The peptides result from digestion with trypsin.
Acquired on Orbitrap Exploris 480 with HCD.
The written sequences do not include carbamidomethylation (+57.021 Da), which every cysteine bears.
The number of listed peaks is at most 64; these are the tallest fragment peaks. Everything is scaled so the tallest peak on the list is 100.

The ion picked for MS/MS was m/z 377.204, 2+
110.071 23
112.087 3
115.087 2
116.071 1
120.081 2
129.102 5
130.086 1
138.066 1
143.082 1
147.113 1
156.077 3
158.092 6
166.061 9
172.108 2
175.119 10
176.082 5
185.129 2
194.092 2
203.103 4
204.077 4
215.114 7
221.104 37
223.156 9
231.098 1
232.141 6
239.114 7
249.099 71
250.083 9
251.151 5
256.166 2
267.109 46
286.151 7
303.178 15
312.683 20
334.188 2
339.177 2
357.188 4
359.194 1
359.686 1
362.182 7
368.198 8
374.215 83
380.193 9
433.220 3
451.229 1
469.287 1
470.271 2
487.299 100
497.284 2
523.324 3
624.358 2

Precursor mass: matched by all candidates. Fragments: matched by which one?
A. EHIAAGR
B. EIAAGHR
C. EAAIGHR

Selected: A, EHIAAGR. Count of matched b and y ions: 10 for A, 3 for B and 3 for C.

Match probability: 99%
Fragment matches: y_1+ (175.119) | y_2+ (232.141) | y_3+ (303.178) | y_4+ (374.215) | y_5+ (487.299) | y_6+ (624.358) | y_6++ (312.683) | b_2+ (267.109) | b_3+ (380.193) | b_4+ (451.229) | y_1-NH3+ (158.092) | y_2-NH3+ (215.114) | y_3-NH3+ (286.151) | y_4-NH3+ (357.188) | y_5-NH3+ (470.271) | b_2-H2O+ (249.099) | b_3-H2O+ (362.182) | b_4-H2O+ (433.220) | a_2+ (239.114) | precursor-H2O++ (368.198) | int(AA-CO) (115.087) | int(AA) (143.082) | int(IA) (185.129) | int(HI-CO) (223.156) | int(HI) (251.151) | int(IAA) (256.166) | Imm-H (110.071) | Imm-R-NH3 (112.087)